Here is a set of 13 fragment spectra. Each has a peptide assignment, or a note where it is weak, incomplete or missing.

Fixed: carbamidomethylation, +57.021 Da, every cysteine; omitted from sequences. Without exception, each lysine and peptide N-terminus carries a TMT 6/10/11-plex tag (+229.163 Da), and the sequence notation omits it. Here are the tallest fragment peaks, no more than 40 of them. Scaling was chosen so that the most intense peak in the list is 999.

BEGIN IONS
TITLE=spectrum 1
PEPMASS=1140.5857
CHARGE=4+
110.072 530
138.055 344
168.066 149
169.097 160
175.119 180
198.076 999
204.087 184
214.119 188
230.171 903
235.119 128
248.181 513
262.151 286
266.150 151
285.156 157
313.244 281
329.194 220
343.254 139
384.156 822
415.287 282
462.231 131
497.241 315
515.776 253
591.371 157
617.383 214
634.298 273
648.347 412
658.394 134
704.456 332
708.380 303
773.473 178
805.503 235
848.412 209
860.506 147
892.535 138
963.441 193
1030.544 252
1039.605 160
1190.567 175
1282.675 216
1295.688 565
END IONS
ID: no peptide assigned

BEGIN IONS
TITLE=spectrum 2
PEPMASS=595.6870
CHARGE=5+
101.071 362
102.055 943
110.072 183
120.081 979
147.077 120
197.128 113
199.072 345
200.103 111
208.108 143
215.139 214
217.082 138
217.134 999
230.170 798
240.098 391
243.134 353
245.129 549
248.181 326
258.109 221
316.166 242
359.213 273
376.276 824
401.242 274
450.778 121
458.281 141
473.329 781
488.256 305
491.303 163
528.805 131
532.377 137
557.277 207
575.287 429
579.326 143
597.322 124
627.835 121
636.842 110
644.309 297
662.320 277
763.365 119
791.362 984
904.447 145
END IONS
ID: EESSELEQPFAQDTS[Phospho]SVGPDRK [55%] / EESSELEQPFAQDTSS[Phospho]VGPDRK [35%] / EESSELEQPFAQDT[Phospho]SSVGPDRK [5%]
Positional isomers that this scan does not fully resolve.
Fragment ions (top candidate): {"376.276": "y1", "532.377": "y2", "401.242": "y5²⁺", "450.778": "y6²⁺", "359.213": "b1", "488.256": "b2", "575.287": "b3", "662.320": "b4", "791.362": "b5", "904.447": "b6", "528.805": "y8-H3PO4²⁺", "579.326": "y9-H3PO4²⁺", "636.842": "y10-H3PO4²⁺", "557.277": "b3-H2O", "644.309": "b4-H2O", "763.365": "a5", "199.072": "ES-H2O internal", "200.103": "AQ internal", "215.139": "EL-CO internal", "217.082": "ES internal", "217.134": "PF-CO internal", "240.098": "EQ-H2O internal", "243.134": "EL internal", "245.129": "PF internal", "258.109": "EQ internal", "316.166": "PFA internal", "101.071": "immonium Q", "102.055": "immonium E", "120.081": "immonium F", "230.170": "whole tag"}

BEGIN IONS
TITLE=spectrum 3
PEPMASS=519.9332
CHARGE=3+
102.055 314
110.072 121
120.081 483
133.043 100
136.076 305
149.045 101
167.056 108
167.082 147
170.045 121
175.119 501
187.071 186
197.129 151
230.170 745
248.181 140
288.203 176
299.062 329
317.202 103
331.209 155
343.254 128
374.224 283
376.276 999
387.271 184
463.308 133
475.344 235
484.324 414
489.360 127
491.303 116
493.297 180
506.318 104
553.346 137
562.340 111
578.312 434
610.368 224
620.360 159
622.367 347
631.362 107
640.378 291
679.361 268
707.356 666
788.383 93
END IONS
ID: SGFGEISS[Phospho]PVIR [95%]
Share of listed intensity explained: 52% | From protein: Nuclear pore complex protein Nup107 (NUP107, P57740) | Stretches of unproven order: F3-G4, I6-S8
Fragment ions: {"175.119": "y1", "288.203": "y2", "387.271": "y3", "484.324": "y4", "317.202": "b1", "374.224": "b2", "578.312": "b4", "707.356": "b5", "553.346": "y5-H3PO4", "640.378": "y6-H3PO4", "493.297": "a3", "679.361": "a5", "102.055": "immonium E", "120.081": "immonium F", "230.170": "whole tag"}

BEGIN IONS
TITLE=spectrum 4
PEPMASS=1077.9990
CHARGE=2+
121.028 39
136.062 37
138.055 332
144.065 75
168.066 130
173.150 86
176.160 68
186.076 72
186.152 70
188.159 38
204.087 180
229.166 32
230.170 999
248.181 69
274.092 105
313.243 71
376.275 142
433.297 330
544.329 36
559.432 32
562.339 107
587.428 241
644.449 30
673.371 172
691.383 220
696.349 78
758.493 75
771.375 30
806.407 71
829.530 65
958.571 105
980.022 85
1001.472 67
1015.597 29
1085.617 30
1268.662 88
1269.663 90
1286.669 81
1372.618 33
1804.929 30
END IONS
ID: KGNAEGS[Phospho]S[Phospho]DEEGK [99%]
Share of listed intensity explained: 57% | From protein: Hepatoma-derived growth factor (HDGF, P51858) | Stretches of unproven order: none
Fragment ions: {"376.275": "y1", "433.297": "y2", "562.339": "y3", "691.383": "y4", "806.407": "y5", "587.428": "b1", "644.449": "b2", "758.493": "b3", "829.530": "b4", "958.571": "b5", "1015.597": "b6", "544.329": "y3-H2O", "673.371": "y4-H2O", "559.432": "a1", "230.170": "whole tag"}

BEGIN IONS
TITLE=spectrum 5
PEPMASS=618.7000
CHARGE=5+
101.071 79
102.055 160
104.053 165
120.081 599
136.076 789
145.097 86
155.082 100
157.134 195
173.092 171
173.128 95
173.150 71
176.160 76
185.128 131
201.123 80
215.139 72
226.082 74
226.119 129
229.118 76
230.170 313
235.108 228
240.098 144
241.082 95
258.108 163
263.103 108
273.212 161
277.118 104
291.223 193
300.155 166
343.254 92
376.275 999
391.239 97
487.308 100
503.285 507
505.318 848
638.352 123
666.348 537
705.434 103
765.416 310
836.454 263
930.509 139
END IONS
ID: unknown

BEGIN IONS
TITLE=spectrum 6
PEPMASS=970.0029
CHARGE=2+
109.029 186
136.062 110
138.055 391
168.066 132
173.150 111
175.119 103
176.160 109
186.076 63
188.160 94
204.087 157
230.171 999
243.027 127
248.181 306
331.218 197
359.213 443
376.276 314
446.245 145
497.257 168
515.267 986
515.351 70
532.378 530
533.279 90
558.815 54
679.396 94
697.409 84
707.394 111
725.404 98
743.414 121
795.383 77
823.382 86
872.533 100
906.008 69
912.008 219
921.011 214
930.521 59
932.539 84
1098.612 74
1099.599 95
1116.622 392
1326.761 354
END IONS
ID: ESS[Phospho]PIPSPTSDRK [98%]
Share of listed intensity explained: 63% | From protein: Spectrin beta chain, non-erythrocytic 1 (SPTBN1, Q01082) | Stretches of unproven order: P4-I5, P6-S7, P8-D11
Fragment ions: {"376.276": "y1", "532.378": "y2", "932.539": "y6", "1116.622": "y8", "558.815": "y8²⁺", "1326.761": "y10", "359.213": "b1", "446.245": "b2", "823.382": "b5", "515.351": "y2-NH3", "1098.612": "y8-H2O", "1099.599": "y8-NH3", "515.267": "b3-H3PO4", "725.404": "b5-H3PO4", "331.218": "a1", "795.383": "a5", "921.011": "p-H3PO4²⁺", "230.171": "whole tag"}

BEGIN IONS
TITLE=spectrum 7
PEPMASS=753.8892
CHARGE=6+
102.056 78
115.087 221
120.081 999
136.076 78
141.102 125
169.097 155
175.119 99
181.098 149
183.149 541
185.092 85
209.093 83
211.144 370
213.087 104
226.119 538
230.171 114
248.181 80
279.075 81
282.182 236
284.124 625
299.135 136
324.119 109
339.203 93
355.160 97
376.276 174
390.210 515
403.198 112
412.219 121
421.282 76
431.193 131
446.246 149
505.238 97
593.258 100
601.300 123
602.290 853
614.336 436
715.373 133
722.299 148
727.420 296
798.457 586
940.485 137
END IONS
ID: unassigned

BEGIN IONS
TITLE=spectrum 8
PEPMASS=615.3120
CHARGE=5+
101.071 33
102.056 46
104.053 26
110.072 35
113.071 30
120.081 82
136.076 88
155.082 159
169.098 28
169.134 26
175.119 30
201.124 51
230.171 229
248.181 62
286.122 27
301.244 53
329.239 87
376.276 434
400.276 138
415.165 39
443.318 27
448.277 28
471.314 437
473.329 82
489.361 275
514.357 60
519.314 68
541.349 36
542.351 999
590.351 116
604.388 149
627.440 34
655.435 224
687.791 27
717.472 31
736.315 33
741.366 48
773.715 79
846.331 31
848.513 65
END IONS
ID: unidentified

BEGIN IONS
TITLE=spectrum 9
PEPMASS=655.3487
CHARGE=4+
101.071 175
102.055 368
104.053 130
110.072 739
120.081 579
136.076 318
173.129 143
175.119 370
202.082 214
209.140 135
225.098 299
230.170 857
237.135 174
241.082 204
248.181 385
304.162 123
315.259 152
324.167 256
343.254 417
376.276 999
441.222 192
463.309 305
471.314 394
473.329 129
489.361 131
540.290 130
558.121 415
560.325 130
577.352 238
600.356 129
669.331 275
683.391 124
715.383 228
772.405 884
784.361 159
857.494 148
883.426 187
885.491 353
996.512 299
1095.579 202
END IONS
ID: LQEDGLLSNVSHVIVDEVHER picked at isotope +1 [90%] / LQEDGLLSN[Deamidated]VSHVIVDEVHER [5%]
The extra dalton could be deamidation or an isotope peak.
Share of listed intensity explained: 65% | From protein: ATP-dependent RNA helicase DHX29 (DHX29, Q7Z478) | Stretches of unproven order: L7-H12
Fragment ions (top candidate): {"175.119": "y1", "304.162": "y2", "441.222": "y3", "540.290": "y4", "669.331": "y5", "784.361": "y6", "883.426": "y7", "996.512": "y8", "1095.579": "y9", "343.254": "b1", "471.314": "b2", "600.356": "b3", "715.383": "b4", "772.405": "b5", "885.491": "b6", "315.259": "a1", "857.494": "a6", "202.082": "SN internal", "209.140": "HV-CO internal", "225.098": "SH internal", "237.135": "HV internal", "324.167": "VSH internal", "101.071": "immonium Q", "102.055": "immonium E", "110.072": "immonium H", "230.170": "whole tag"}

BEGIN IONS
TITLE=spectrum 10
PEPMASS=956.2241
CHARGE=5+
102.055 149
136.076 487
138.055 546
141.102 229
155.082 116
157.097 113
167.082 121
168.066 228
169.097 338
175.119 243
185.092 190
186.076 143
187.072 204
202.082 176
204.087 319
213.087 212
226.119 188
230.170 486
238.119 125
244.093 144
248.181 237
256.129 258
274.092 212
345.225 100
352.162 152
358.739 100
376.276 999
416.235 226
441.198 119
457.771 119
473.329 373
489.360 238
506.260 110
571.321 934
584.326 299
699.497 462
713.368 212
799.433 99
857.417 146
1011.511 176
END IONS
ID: unassigned

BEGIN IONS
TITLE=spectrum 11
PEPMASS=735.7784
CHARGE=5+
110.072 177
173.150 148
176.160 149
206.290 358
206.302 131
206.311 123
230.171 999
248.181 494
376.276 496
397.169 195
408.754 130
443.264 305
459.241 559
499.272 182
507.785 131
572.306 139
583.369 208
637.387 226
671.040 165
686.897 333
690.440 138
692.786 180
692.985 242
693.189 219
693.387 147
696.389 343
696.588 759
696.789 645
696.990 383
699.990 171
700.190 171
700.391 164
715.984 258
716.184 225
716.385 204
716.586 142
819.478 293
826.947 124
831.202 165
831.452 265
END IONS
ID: not identified

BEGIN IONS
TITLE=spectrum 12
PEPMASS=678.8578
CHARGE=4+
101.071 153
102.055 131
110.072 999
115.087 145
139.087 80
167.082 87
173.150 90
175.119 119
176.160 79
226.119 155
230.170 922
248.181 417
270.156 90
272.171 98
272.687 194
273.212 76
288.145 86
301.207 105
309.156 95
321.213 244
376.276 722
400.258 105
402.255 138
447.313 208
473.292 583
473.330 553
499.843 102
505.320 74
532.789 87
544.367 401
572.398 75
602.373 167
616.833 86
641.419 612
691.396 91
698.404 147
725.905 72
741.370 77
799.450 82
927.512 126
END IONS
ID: unknown

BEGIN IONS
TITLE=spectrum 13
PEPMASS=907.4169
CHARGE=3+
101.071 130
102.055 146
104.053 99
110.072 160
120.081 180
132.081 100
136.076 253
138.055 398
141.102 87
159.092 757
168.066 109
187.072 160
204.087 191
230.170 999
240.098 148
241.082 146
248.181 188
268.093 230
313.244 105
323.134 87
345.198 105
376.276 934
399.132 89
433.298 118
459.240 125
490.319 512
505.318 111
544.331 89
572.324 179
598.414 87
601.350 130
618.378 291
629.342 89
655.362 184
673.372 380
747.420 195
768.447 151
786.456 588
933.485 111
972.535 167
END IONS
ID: no peptide assigned

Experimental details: The sample analysed here came from Homo sapiens. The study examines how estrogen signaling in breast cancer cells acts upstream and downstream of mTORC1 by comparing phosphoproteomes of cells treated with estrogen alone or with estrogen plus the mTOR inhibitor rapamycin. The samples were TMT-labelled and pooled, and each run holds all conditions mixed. Data acquired on Q Exactive.